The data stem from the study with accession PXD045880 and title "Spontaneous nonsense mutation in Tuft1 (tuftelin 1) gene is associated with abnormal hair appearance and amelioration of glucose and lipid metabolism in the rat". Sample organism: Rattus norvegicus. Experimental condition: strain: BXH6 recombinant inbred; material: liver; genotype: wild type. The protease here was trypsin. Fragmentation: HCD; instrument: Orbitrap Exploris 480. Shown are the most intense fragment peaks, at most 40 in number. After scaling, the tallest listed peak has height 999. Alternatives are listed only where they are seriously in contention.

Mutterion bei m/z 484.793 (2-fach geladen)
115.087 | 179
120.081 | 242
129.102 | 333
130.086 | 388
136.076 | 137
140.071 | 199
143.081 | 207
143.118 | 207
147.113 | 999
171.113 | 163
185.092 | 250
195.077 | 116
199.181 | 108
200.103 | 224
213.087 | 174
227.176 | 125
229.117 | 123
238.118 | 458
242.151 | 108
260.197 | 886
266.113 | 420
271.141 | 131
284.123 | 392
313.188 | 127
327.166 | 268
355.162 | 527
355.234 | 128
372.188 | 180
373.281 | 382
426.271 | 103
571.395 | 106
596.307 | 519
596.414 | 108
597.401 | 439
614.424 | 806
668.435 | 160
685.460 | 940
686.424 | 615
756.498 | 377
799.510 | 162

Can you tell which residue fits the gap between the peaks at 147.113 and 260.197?
The spacing comes out at 113.084. That corresponds to leucine or isoleucine (L/I), residue mass 113.084.

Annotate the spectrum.
- internal-AA-CO, 115.087
- y1-H2O, 129.102
- y1-NH3, 130.086
- internal-AA, 143.081
- y1, 147.113
- a2, 185.092
- b2-H2O, 195.077
- internal-LI-CO, 199.181
- internal-AQ, 200.103
- b2, 213.087
- internal-LI, 227.176
- internal-QL, 242.151
- y2, 260.197
- b3-H2O, 266.113
- internal-AAQ, 271.141
- b3, 284.123
- internal-AQL, 313.188
- a4, 327.166
- b4, 355.162
- internal-QLI, 355.234
- internal-TAAQ, 372.188
- y3, 373.281
- internal-AQLI, 426.271
- b6, 596.307
- y5-NH3, 597.401
- y5, 614.424
- y6-NH3, 668.435
- y6, 685.460
- y7, 756.498

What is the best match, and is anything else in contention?
[Gln->pyro-Glu]-QTAAQLILK
Confidence in the match: firm